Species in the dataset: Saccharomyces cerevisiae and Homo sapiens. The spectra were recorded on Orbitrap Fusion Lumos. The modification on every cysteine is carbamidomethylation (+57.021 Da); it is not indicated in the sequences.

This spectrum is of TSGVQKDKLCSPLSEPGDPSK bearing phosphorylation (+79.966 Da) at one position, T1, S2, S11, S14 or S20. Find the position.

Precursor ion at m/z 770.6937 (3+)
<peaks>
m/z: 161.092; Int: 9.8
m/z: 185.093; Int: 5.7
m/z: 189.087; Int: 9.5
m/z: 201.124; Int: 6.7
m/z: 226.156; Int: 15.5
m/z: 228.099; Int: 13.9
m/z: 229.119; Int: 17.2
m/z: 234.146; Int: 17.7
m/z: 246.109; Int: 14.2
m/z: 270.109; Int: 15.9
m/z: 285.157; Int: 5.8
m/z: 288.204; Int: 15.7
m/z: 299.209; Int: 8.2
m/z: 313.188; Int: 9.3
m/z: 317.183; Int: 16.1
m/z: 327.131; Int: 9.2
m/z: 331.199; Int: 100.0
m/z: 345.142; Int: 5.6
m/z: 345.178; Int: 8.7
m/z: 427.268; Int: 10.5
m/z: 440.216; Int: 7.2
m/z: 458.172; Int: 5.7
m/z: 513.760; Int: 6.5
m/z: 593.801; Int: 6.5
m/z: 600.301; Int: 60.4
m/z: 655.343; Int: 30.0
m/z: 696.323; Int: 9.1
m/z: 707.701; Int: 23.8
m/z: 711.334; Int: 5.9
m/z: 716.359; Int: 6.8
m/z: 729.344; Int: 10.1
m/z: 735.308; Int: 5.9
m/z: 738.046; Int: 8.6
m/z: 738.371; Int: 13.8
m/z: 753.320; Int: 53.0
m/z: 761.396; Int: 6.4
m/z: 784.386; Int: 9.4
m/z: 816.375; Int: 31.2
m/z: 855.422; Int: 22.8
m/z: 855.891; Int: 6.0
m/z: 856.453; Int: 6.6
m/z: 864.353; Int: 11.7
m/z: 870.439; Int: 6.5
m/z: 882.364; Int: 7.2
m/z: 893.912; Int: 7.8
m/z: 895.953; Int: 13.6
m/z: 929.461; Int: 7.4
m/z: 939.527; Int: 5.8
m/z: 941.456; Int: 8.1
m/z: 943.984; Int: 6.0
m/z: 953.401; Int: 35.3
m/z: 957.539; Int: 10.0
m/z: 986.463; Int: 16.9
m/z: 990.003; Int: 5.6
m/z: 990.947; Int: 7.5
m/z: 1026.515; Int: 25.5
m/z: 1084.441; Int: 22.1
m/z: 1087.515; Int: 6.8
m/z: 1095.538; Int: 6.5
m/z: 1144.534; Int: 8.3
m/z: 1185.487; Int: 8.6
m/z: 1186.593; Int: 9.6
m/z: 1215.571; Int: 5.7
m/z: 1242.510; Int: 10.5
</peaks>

The signal assigned to y8 at 816.375, y9 at 929.461 and y10 at 1026.515 is compatible with S11 and not with S14. Agreement with b2 at 189.087, b3 at 246.109 and b9 at 957.539 is found for S11 but not for S2. There is a fit between y3 at 331.199, y6 at 600.301 and y8 at 816.375 and S11, and none between y3 at 331.199, y6 at 600.301 and y8 at 816.375 and S20. site: S11 | peptide: TSGVQKDKLCS(ph)PLSEPGDPSK.

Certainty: 99%
Labelled peaks:
a2 161.092
PS internal 185.093
b2 189.087
LS internal 201.124
b3-H2O 228.099
y2 234.146
b3 246.109
PGD internal 270.109
GVQ internal 285.157
y3-H2O 313.188
a4 317.183
y3 331.199
b4 345.178
y10^2 513.760
b11-H3PO4^2 593.801
y6 600.301
y7-H2O 711.334
b7 716.359
y7 729.344
y8 816.375
b15^2 855.891
y16-H3PO4^2 870.439
y9 929.461
b9-H2O 939.527
b18-H3PO4^2 941.456
b9 957.539
y10 1026.515
y11-H3PO4 1095.538
b11-H3PO4 1186.593